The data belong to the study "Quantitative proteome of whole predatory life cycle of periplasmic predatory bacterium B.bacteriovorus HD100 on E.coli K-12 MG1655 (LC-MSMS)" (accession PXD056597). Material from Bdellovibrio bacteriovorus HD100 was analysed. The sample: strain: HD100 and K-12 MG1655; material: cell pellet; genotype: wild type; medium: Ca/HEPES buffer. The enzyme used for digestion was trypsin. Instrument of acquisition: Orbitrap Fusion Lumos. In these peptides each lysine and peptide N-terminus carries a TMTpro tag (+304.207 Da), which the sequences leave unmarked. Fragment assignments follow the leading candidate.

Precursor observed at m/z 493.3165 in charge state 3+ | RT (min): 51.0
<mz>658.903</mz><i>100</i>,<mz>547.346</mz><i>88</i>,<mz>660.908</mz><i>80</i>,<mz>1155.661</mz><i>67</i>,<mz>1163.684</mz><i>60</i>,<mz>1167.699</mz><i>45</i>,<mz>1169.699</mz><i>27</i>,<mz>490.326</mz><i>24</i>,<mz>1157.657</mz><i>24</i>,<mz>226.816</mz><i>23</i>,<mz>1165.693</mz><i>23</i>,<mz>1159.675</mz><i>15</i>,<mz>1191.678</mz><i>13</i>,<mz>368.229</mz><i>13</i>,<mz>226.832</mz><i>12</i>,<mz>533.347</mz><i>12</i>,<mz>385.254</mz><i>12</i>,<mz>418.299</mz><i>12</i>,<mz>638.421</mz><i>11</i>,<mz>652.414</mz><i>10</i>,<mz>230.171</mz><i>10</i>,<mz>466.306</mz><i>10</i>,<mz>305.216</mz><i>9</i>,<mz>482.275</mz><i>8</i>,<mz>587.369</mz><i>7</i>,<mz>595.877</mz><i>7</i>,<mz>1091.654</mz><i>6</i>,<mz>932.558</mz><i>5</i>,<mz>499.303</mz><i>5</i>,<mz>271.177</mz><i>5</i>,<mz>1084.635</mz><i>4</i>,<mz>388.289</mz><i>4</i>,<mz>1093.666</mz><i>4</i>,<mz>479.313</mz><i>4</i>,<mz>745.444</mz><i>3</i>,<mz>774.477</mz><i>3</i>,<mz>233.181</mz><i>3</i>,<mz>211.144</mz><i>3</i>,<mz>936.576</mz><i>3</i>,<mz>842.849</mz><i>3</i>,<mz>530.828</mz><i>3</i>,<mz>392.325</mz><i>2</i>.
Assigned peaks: 385.25: y_3 | 499.30: y_4 | 466.31: y_5++ | 530.83: y_6++ | 418.30: b_1 | 547.35: b_2 | 490.33: b_3++ | 1093.67: b_4 | 595.88: b_5++ | 652.41: b_6++ | 271.18: y_2-NH3 | 368.23: y_3-NH3 | 482.28: y_4-NH3 | 587.37: b_5-NH3++ | 305.22: intact tag
Potential peptides:
  LEKNPLR - 99%
Chemical formula: C54[13C]14H118N14[15N]4O17 | Calculated monoisotopic mass: 1476.9273 Da | Bonds covered: 6 of 6 | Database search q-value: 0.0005 | Source protein: Histidine--tRNA ligase (hisS, P60913) | Order not shown by the fragments: none